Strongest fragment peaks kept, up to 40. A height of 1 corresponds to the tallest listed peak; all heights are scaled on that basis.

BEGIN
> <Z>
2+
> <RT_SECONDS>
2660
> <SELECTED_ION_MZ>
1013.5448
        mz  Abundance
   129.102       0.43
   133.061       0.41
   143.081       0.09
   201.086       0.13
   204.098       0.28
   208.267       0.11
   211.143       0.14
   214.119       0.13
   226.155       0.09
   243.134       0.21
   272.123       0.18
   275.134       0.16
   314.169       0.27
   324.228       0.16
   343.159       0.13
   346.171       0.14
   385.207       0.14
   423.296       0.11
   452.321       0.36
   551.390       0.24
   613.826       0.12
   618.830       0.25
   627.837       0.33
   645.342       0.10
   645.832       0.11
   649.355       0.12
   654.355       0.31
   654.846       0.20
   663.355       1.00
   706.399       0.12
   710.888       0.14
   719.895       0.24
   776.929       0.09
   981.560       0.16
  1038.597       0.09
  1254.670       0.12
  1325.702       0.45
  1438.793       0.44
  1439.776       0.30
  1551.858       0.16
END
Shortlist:
* KPLIVTGSNAGSEAIIEAAAN (secure)
Modifications: none
Elemental formula: C87H148N24O31
Mass error: +0.4 ppm
Matched intensity: 83%
Backbone bonds with an ion: 13 of 20
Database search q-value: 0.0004
Peptide ends: one end was not made by the enzyme
Interpreted peaks:
| m/z | ion |
|---|---|
| 133.061 | y1 |
| 204.098 | y2 |
| 275.134 | y3 |
| 346.171 | y4 |
| 226.155 | b2 |
| 452.321 | b4 |
| 551.390 | b5 |
| 981.560 | b10 |
| 1038.597 | b11 |
| 1254.670 | b13 |
| 627.837 | b13++ |
| 1325.702 | b14 |
| 663.355 | b14++ |
| 1438.793 | b15 |
| 719.895 | b15++ |
| 1551.858 | b16 |
| 618.830 | b13-H2O++ |
| 654.355 | b14-H2O++ |
| 654.846 | b14-NH3++ |
| 710.888 | b15-H2O++ |
| 143.081 | internal AA |
| 201.086 | internal EA |
| 211.143 | internal PL |
| 214.119 | internal AAA |
| 243.134 | internal IE |
| 272.123 | internal EAA |
| 314.169 | internal EAI |
| 324.228 | internal PLI |
| 343.159 | internal EAAA |
| 385.207 | internal IEAA |
| 423.296 | internal PLIV |

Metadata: Proteins were proteolysed with trypsin. Instrument: Q Exactive (fragmentation by HCD).